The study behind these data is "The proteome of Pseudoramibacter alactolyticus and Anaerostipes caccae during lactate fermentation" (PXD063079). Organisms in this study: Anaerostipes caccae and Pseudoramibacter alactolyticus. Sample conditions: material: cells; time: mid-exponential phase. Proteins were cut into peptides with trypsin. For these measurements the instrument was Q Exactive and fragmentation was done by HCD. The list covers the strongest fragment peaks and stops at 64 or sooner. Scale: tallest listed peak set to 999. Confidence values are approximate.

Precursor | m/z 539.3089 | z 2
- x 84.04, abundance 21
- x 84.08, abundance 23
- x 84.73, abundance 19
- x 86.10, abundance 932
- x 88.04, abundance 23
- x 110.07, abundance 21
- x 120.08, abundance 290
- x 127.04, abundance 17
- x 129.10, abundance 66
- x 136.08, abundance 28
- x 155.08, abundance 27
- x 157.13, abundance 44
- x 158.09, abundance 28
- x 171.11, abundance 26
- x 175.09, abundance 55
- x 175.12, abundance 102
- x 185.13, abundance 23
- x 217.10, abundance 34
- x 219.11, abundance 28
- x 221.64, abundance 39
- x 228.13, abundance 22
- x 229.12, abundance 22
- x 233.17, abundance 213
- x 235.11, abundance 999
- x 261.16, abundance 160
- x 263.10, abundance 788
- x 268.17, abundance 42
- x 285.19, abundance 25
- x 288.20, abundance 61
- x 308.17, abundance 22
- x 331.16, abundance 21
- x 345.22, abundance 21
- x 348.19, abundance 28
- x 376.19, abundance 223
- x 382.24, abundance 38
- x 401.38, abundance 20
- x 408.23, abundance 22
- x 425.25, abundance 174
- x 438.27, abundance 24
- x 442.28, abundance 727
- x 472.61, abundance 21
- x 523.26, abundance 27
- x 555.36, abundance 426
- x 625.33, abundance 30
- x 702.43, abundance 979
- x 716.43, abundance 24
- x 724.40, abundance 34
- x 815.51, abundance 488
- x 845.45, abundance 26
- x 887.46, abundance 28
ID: DFLFLPGIR, 0.99
Modified residues: none; Molecular formula: C53H80N12O12; Calculated mass: 1076.6019 Da; Precursor error: +1.3 ppm; Backbone bonds with an ion: 7 of 8; Protein's organism: Anaerostipes caccae
Peak labels:
86.10,imm. L/I
88.04,a1
120.08,imm. F
155.08,int(PG)
158.09,y1-NH3
171.11,int(GI)
175.12,y1
221.64,y4²⁺
233.17,int(FL-CO)
235.11,a2
261.16,int(FL)
263.10,b2
268.17,int(LPG)
288.20,y2
345.22,y3
348.19,a3
376.19,b3
408.23,int(FLF)
425.25,y4-NH3
442.28,y4
523.26,b4
555.36,y5
702.43,y6
815.51,y7